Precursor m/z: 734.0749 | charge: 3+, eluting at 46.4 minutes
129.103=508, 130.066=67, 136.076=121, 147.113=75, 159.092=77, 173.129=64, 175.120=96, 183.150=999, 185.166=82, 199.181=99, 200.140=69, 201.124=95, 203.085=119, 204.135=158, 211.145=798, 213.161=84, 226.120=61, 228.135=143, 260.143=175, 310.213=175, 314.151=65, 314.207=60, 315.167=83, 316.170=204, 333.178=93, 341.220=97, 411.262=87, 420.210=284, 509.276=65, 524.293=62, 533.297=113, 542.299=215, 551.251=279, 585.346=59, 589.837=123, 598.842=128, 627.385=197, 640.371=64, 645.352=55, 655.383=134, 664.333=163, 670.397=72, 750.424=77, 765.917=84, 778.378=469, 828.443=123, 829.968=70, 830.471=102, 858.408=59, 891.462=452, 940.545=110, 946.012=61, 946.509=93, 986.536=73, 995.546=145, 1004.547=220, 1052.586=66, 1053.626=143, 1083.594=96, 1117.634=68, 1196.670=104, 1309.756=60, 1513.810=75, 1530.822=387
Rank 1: PLVTMKPGTGTLIINIMSEGK [firm, 99%]
Chemical formula: C97H170N24O29S2 | Calculated monoisotopic mass: 2199.2007 Da | Intensity explained: 81% | Bond coverage: 15 of 20 | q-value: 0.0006 | Measured neutral mass: 2199.203 Da | Cleavage: one end was not made by the enzyme | Stretches of unproven order: P1-L2, P7-T11
Assignments: 129.103 -> y_1-H2O, 147.113 -> y_1, 173.129 -> int. VT-CO, 183.150 -> a_2, 185.166 -> int. LV-CO, 200.140 -> int. IN-CO, 201.124 -> int. VT, 204.135 -> y_2, 211.145 -> b_2, 213.161 -> int. LV, 228.135 -> int. IN, 260.143 -> int. MK, 310.213 -> b_3, 314.207 -> int. LVT, 315.167 -> y_3-H2O, 333.178 -> y_3, 341.220 -> int. IIN, 411.262 -> b_4, 420.210 -> y_4, 524.293 -> b_5-H2O, 533.297 -> b_11-H2O 2+, 542.299 -> b_5, 551.251 -> y_5, 589.837 -> b_12-H2O 2+, 598.842 -> b_12 2+, 655.383 -> b_13 2+, 664.333 -> y_6, 670.397 -> b_6, 750.424 -> b_7-NH3, 765.917 -> y_15 2+, 778.378 -> y_7, 829.968 -> y_16 2+, 830.471 -> y_16 2+ iso1, 891.462 -> y_8, 946.012 -> y_18 2+, 946.509 -> y_18 2+ iso1, 986.536 -> y_9-H2O, 995.546 -> y_19 2+, 1004.547 -> y_9, 1083.594 -> b_11, 1117.634 -> y_10, 1196.670 -> b_12, 1309.756 -> b_13, 1513.810 -> y_15-NH3, 1530.822 -> y_15

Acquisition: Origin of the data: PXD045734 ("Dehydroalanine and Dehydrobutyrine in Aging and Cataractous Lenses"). Sample organism: Homo sapiens. Sample details: material: lens fiber cells; extract: urea-insoluble fraction. Peptides were generated by digestion with trypsin. The fragmentation method was HCD, and the measurements were made on Q Exactive.